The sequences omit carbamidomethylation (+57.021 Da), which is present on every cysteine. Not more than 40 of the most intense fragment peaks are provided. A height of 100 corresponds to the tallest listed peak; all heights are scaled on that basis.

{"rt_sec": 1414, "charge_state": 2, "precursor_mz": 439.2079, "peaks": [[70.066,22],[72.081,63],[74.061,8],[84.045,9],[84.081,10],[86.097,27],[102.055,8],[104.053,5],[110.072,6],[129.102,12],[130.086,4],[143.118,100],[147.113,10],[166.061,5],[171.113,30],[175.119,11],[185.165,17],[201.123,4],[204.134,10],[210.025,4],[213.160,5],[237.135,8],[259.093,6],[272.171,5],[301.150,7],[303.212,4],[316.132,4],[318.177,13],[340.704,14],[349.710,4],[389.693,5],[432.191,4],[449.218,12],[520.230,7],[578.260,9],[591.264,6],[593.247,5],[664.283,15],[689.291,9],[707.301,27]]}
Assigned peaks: 147.113: y1 +K, 204.134: y2 +G, 318.177: y3 +N, 449.218: y4 +M, 578.260: y5 +E, 707.301: y6 +E, 171.113: b2 +AV, 129.102: y1-H2O, 130.086: y1-NH3, 301.150: y3-NH3, 432.191: y4-NH3, 689.291: y6-H2O, 143.118: a2, 259.093: internal-EE, 72.081: Imm-V, 84.045: Imm-E-H2O, 84.081: Imm-K-NH3, 102.055: Imm-E, 104.053: Imm-M
Hits:
* AVEEMNGK (99%)
Elemental formula: C35H60N10O14S
Error: +0.1 ppm
Backbone bonds with an ion: 6 of 7
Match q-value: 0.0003

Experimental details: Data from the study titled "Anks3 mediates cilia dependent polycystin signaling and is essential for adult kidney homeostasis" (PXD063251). The sample originates from Mus musculus. The sample: strain: Pkd1 flox/flox; Pax8rtTA; TetOCre; material: primary kidney cell culture; extract: anti-Anks3 immunoprecipitate, 75 kDa gel band. For digestion, trypsin was used. These spectra were measured on Q Exactive Plus.